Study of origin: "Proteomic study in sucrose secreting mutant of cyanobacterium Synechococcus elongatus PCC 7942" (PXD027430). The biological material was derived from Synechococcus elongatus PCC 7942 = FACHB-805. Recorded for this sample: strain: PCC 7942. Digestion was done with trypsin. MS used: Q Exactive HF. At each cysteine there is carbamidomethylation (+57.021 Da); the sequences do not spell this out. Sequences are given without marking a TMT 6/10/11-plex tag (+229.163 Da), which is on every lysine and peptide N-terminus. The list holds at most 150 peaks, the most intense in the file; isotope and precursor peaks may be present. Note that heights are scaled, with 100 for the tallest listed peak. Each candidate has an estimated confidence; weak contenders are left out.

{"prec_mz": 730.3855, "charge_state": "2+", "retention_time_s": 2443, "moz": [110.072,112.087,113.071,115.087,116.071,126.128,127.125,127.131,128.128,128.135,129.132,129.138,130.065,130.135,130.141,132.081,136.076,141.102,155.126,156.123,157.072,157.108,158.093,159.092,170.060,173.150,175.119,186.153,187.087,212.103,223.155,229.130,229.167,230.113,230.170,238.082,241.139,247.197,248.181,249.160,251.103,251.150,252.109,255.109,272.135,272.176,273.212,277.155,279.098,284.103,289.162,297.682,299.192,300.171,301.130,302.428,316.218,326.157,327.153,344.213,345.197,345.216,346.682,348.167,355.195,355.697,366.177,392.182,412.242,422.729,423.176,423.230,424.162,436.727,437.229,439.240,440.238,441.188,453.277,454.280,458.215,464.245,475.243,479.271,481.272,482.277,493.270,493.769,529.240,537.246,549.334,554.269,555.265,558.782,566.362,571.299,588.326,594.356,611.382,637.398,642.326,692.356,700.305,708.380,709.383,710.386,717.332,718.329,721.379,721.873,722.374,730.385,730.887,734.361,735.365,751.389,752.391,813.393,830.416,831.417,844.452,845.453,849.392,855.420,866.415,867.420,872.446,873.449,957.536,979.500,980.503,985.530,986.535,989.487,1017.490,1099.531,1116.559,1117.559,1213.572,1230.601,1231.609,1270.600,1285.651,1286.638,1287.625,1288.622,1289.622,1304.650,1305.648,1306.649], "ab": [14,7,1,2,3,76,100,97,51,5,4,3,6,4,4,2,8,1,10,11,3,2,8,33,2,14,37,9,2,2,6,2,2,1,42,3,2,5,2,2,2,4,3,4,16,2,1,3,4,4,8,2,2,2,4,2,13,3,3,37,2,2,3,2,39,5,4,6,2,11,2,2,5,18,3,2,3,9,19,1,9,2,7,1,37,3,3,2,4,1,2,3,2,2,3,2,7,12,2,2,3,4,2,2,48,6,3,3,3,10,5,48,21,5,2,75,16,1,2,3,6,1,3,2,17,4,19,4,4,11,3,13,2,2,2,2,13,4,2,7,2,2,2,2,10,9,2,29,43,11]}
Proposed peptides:
#1 QVHDYLHYR [moderate]
Neutral mass: 1458.756 Da
Peak identities: 110.07 (Imm-H) | 112.09 (Imm-R-NH3) | 126.13 (tag reporter) | 127.13 (tag reporter) | 127.13 (tag reporter) | 128.13 (tag reporter) | 128.14 (tag reporter) | 129.13 (tag reporter) | 129.14 (tag reporter) | 130.14 (tag reporter) | 130.14 (tag reporter) | 136.08 (Imm-Y) | 157.11 (y1-H2O) | 158.09 (y1-NH3) | 175.12 (y1) | 223.16 (internal LH-CO) | 230.17 (whole tag) | 249.16 (internal YL-CO) | 251.10 (internal DY-CO) | 251.15 (internal LH) | 277.16 (internal YL) | 279.10 (internal DY) | 301.13 (internal HY) | 346.68 (b4-NH3^2) | 355.20 (b4^2) | 355.70 (b4^2 iso1) | 392.18 (internal DYL) | 436.73 (b5^2) | 437.23 (b5^2 iso1) | 458.22 (y3-NH3) | 475.24 (y3) | 493.27 (b6^2) | 493.77 (b6^2 iso1) | 529.24 (internal HDYL) | 566.36 (a3) | 571.30 (y4-NH3) | 588.33 (y4) | 594.36 (b3) | 692.36 (b4-NH3) | 709.38 (b4) | 710.39 (b4 iso1) | 721.38 (precursor-H2O^2) | 721.87 (precursor-NH3^2) | 722.37 (precursor-NH3^2 iso1) | 730.39 (precursor^2) | 730.89 (precursor^2 iso1) | 734.36 (y5-NH3) | 735.37 (y5-NH3 iso1) | 751.39 (y5) | 752.39 (y5 iso1) | 844.45 (a5) | 845.45 (a5 iso1) | 849.39 (y6-NH3) | 855.42 (b5-NH3) | 866.42 (y6) | 867.42 (y6 iso1) | 872.45 (b5) | 873.45 (b5 iso1) | 957.54 (a6) | 985.53 (b6) | 986.54 (b6 iso1) | 1285.65 (b8)